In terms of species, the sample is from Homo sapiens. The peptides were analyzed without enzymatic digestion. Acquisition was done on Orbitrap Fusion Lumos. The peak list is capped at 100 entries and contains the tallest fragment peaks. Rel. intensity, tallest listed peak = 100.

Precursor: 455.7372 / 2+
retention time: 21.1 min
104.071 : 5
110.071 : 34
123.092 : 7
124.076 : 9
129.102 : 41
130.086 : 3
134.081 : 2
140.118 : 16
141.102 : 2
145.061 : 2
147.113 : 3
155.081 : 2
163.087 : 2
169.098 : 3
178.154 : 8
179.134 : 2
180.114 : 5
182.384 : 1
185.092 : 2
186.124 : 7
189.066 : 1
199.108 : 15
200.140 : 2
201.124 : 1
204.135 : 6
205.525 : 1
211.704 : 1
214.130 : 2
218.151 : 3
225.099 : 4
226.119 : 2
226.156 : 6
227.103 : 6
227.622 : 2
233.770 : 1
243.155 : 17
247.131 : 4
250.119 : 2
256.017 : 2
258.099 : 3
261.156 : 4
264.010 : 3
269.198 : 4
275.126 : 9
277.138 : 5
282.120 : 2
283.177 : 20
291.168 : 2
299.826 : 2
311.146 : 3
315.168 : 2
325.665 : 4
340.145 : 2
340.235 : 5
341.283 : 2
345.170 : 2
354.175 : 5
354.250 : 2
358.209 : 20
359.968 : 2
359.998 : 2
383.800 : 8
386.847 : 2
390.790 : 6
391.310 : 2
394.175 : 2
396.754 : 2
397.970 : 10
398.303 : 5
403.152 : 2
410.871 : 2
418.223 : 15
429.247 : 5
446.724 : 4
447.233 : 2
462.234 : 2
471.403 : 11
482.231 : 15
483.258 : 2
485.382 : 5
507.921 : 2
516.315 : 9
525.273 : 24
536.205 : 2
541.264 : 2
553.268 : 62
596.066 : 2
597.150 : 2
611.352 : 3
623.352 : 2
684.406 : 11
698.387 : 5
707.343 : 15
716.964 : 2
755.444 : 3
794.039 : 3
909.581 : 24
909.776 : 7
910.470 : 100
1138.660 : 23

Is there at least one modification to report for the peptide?
The answer is no.

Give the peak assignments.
{"110.071": "H immonium", "186.124": "y2-18", "204.135": "y2", "214.130": "b2", "226.119": "int. APG", "261.156": "y3", "277.138": "b5^2", "283.177": "int. PGK", "325.665": "b6^2", "340.145": "int. MHA", "345.170": "b3", "354.175": "b7^2", "358.209": "y4", "418.223": "b8^2", "429.247": "y5", "482.231": "b4", "525.273": "a5", "553.268": "b5", "707.343": "b7", "910.470": "prec"}

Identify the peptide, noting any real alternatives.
{"GRMHAPGKG": "99%"}

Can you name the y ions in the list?
y2, y3, y4 and y5.

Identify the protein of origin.
Small ribosomal subunit protein uS15 (RPS13, P62277), residues 2 to 10.

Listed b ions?
b2, b3, b4, b5, b6, b7 and b8.

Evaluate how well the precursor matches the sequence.
Against the calculated m/z of 455.7374, the error is -0.5 ppm.